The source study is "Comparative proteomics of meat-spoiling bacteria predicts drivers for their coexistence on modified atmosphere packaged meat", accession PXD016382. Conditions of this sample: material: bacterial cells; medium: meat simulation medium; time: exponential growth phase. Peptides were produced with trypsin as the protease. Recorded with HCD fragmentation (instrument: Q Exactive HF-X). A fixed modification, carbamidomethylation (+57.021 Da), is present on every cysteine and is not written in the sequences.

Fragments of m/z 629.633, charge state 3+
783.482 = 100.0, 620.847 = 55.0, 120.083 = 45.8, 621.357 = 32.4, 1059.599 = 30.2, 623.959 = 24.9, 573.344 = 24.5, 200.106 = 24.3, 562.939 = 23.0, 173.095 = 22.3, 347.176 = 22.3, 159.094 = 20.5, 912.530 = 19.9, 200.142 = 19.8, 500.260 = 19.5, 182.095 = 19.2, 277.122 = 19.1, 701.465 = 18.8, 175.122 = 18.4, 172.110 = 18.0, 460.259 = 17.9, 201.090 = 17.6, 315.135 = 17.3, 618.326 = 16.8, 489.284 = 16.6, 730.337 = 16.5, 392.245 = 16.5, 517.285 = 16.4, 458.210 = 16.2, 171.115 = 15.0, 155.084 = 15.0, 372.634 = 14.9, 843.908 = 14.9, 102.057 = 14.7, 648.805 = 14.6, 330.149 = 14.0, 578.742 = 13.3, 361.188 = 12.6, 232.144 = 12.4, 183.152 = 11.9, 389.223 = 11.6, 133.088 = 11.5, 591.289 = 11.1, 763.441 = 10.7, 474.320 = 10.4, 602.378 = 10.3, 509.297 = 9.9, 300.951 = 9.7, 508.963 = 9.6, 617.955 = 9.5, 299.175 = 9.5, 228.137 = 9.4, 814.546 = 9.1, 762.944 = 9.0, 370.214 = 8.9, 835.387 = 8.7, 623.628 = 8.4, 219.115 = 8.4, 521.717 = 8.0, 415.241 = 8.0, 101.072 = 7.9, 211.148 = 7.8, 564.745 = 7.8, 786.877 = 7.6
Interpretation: AENLYDIANNLESNLR and a calcium ion in place of two protons (+37.947 Da), position not fixed by the fragments (about even, 40%) / none of these (about even, 60%)
Neutral mass: 1885.877 Da
Annotated peaks: 175.122 = y1; 489.284 = y4; 618.326 = y5; 648.805 = y11++; 730.337 = y12++; 786.877 = y13++; 843.908 = y14++; 562.939 = y14+++; 201.090 = b2; 315.135 = b3; 591.289 = b5; 835.387 = y14-NH3++; 173.095 = a2; 623.628 = p-H2O+++; 623.959 = p-NH3+++; 102.057 = immonium E